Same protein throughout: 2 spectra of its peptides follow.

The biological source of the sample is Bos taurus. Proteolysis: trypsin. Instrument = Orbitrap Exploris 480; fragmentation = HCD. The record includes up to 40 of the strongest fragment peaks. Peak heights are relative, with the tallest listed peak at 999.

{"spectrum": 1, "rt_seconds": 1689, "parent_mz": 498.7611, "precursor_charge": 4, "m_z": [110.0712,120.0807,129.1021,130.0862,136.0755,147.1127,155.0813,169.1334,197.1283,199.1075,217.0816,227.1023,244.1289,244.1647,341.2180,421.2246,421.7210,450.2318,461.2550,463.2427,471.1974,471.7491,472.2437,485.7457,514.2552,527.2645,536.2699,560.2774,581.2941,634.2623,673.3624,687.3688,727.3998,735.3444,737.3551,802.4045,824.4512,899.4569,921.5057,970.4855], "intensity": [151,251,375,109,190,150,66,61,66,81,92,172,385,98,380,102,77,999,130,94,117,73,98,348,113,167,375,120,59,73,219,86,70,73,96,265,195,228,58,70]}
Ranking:
1. AGPHRPAPGETPPEEKPPK - confident
Ions assigned: 110.0712 imm. H; 129.1021 y1-18; 130.0862 y1-17; 147.1127 y1; 244.1647 y2; 341.2180 y3; 421.2246 b9^2; 461.2550 y8^2; 485.7457 b10^2; 527.2645 b11-18^2; 536.2699 b11^2; 581.2941 internal PPEEK; 687.3688 b7; 727.3998 y6; 824.4512 y7; 921.5057 y8; 970.4855 b10

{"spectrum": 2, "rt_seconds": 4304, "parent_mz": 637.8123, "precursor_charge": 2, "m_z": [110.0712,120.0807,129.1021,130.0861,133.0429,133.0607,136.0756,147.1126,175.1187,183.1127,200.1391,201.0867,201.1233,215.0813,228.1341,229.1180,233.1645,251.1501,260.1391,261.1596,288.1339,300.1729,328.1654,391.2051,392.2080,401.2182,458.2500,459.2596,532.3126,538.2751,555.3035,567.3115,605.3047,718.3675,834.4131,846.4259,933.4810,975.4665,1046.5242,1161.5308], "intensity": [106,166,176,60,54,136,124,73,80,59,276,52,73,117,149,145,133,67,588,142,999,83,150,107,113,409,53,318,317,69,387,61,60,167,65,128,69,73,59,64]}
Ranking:
1. LDAEQYPPWR - confident
Ions assigned: 136.0756 imm. Y; 175.1187 y1; 201.1233 a2; 229.1180 b2; 458.2500 y3; 538.2751 y4-17; 555.3035 y4; 718.3675 y5; 846.4259 y6; 975.4665 y7; 1161.5308 y9

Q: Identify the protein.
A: Rod outer segment membrane protein 1 (ROM1, P52205).

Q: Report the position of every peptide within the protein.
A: LDAEQYPPWR (88-97), AGPHRPAPGETPPEEKPPK (327-345).

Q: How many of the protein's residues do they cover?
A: Covered: 29 of 351 residues = 8%.